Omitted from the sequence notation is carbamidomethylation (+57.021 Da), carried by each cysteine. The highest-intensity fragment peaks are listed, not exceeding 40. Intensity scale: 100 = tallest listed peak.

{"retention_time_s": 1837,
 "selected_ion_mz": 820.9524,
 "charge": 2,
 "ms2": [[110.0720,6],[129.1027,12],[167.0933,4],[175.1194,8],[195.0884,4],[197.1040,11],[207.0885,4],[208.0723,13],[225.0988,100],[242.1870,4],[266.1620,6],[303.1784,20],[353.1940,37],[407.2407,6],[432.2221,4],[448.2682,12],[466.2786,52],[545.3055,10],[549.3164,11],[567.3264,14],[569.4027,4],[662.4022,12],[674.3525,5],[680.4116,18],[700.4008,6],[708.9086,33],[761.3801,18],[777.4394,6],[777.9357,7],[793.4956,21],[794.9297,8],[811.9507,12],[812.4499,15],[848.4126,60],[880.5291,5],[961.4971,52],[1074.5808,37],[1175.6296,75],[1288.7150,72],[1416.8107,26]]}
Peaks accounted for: 110.07 [imm(H)], 175.12 [y1+], 197.10 [a2+], 207.09 [b2-H2O+], 225.10 [b2+], 242.19 [int KL], 266.16 [int HK], 303.18 [y2+], 353.19 [b3+], 432.22 [y3+], 448.27 [b4-H2O+], 466.28 [b4+], 545.31 [y4+], 549.32 [b5-H2O+], 567.33 [b5+], 662.40 [b6-H2O+], 674.35 [y5+], 680.41 [b6+], 700.40 [y12-NH3++], 708.91 [y12++], 761.38 [y6+], 777.44 [y13++], 777.94 [y13++ isotope], 793.50 [b7+], 811.95 [precursor-H2O++], 812.45 [precursor-H2O++ isotope], 848.41 [y7+], 880.53 [b8+], 961.50 [y8+], 1074.58 [y9+], 1175.63 [y10+], 1288.72 [y11+], 1416.81 [y12+]
Sequence: SHKLTLLSSELEQR (very strong)
Modifications: none | Elemental formula: C70H121N21O24 | Calculated monoisotopic mass: 1639.8893 Da | Error: +0.6 ppm | Taxon: Homo sapiens

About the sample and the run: The sample comes from Homo sapiens. Protease: trypsin. Fragmentation was carried out by HCD.